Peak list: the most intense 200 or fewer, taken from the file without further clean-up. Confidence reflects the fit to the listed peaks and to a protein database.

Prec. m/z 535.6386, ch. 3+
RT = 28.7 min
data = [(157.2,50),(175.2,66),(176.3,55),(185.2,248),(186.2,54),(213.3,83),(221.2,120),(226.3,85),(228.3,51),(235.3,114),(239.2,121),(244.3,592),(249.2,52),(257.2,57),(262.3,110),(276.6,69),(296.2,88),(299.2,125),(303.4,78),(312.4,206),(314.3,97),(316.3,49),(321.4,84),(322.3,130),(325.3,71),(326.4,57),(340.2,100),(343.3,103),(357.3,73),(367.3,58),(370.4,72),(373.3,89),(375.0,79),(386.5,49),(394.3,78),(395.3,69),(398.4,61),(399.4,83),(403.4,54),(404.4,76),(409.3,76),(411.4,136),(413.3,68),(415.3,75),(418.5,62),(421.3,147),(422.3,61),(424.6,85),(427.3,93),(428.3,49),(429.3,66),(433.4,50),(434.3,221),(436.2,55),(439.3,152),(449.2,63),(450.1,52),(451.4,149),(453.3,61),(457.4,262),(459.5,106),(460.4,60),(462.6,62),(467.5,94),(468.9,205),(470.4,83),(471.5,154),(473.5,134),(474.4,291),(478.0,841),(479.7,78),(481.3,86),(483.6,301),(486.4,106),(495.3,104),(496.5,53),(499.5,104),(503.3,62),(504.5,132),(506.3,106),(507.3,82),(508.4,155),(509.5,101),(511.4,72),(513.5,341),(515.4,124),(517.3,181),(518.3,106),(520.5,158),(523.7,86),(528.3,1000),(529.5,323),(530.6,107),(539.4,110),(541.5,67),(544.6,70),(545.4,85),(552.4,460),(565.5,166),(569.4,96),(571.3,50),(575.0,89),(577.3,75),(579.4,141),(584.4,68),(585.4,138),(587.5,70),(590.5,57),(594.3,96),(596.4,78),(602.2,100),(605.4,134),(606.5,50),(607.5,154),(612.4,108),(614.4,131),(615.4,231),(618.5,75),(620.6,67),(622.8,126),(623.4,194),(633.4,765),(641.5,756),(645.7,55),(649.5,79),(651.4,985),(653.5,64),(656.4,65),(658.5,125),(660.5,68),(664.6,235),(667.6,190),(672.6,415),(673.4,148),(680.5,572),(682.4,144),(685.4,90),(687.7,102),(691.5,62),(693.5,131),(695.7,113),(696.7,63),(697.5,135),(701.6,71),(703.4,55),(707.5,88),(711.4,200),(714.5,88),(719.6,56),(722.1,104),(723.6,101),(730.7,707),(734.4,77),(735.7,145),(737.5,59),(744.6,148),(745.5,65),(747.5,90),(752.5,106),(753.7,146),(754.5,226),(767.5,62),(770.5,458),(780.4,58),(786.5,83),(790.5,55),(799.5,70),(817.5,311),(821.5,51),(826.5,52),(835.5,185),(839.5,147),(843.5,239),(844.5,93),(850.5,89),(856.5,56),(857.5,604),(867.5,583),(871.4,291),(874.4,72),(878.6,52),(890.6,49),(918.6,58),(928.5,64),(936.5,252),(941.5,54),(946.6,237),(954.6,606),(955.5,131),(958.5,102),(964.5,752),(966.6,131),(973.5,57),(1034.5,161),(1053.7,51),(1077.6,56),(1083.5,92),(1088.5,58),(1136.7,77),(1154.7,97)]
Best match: VITHTVPSELANVPK, near certain, 99%
PTMs: none; Elemental formula: C72H121N19O22; Calculated mass: 1603.8934 Da; Matched intensity: 37%; Bond coverage: 13 of 14
Peaks accounted for:
185.2 a2
213.3 b2
226.3 b4^2+ or y2-18
244.3 y2
296.2 b3-18
314.3 b3
325.3 y3-18
343.3 y3
429.3 y8^2+
439.3 y4-18
451.4 b4
457.4 y4
478.0 y9^2+
528.3 y5
529.5 y5 isotope
539.4 b10^2+
552.4 b5
575.0 b11^2+
633.4 b6-18
641.5 y6
651.4 b6
672.6 b13-18^2+
753.7 y14^2+
770.5 y7
817.5 b8-18
835.5 b8
857.5 y8
954.6 y9
955.5 y9 isotope
964.5 b9
1053.7 y10
1077.6 b10
1154.7 y11

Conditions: Proteolysis: trypsin. The data come from Orbitrap Fusion Lumos. Fragment tolerance: 0.5 m/z.